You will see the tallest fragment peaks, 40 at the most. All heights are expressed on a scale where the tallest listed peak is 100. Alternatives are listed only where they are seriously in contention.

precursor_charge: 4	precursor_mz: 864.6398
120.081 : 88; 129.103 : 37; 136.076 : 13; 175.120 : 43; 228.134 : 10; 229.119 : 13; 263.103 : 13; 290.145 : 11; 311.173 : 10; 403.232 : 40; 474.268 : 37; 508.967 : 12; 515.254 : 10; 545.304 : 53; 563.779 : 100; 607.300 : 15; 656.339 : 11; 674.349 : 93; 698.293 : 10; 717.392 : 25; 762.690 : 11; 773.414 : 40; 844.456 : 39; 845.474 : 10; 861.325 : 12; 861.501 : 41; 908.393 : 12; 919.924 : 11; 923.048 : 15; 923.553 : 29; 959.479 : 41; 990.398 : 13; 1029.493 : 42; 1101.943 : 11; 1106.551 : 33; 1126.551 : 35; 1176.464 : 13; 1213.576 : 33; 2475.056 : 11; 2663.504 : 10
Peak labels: 175.120 = y1 +R; 290.145 = y2 +D; 403.232 = y3 +L; 474.268 = y4 +A; 545.304 = y5 +A; 674.349 = y6 +E; 773.414 = y7 +V; 844.456 = y8 +A; 959.479 = y9 +D; 1106.551 = y10 +F; 698.293 = b7; 990.398 = b9 +YE; 1176.464 = b11 +EG; 656.339 = y6-H2O; 228.134 = internal-IN; 229.119 = internal-VE; 263.103 = internal-FD; 120.081 = immonium F; 136.076 = immonium Y
Leading candidate: SHFGGPDYEEGPNSLINEEEFFDAVEAALDR selected as M+1, probability 70%; or SHFGGPDYEEGPN[Deamidated]SLINEEEFFDAVEAALDR, probability 10%; or SHFGGPDYEEGPNSLIN[Deamidated]EEEFFDAVEAALDR, probability 10%
From protein: Ceramide transfer protein (CERT1, Q9Y5P4); Location: 302-332

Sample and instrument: Origin (species): Homo sapiens. The digestion used trypsin. MS/MS fragmentation: HCD.